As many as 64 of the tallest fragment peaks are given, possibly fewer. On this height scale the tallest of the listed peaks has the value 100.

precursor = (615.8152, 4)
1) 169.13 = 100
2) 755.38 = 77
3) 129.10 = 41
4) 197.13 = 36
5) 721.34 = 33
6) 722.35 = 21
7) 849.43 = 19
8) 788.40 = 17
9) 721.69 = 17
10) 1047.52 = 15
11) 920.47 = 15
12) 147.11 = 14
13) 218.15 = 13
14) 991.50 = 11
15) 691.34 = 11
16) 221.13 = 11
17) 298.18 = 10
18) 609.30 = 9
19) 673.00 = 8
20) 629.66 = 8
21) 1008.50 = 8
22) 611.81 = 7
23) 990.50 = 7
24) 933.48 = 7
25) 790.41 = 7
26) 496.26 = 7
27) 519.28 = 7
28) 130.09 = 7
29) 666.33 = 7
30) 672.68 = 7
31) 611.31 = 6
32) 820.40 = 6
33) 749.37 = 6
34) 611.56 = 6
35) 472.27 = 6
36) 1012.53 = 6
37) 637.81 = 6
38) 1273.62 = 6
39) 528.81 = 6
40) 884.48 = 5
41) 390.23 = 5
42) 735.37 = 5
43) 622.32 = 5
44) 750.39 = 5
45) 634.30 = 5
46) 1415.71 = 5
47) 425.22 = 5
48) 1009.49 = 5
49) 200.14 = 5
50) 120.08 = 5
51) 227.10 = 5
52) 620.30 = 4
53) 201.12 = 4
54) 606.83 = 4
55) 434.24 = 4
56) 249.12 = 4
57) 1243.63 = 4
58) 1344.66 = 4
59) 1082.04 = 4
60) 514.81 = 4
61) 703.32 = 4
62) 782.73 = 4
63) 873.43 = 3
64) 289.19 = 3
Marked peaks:
120.08	imm(F)
129.10	y1-H2O
130.09	y1-NH3
147.11	y1
169.13	a2
197.13	b2
200.14	y2-H2O
201.12	y2-NH3
218.15	y2
221.13	int(TF-CO)
227.10	int(PE)
249.12	int(TF)
289.19	y3
298.18	b3
390.23	y4
425.22	y8 2+
496.26	y10 2+
519.28	y5
609.30	y12 2+
611.31	precursor-H2O 4+
611.56	precursor-NH3 4+
611.81	precursor-NH3 4+ 13C
622.32	b12 2+
629.66	y19 3+
634.30	y6
637.81	y13 2+
666.33	y14 2+
703.32	y7-H2O
721.34	y7
721.69	y21 3+
735.37	b14 2+
755.38	y22 3+
788.40	y23 3+
849.43	y8
920.47	y9
991.50	y10
1008.50	y20 2+
1082.04	y21 2+
Candidates: {"PVTFESRAQLGGPEAAKSDETAAK": "99%"}
Modifications: none | Formula: C105H170N30O38 | Mass error: +1.0 ppm | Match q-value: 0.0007 | Precursor neutral mass: 2459.232 Da | Order not fixed by the main ion series: S6-L10, P13-E14

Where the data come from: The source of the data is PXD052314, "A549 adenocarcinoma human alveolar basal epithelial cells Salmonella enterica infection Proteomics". The study's record names Escherichia coli and Homo sapiens. Sample details: strain: A549; material: cells. Peptides analyzed as is, no protease digest. Acquisition details: instrument Orbitrap Exploris 480, fragmentation HCD.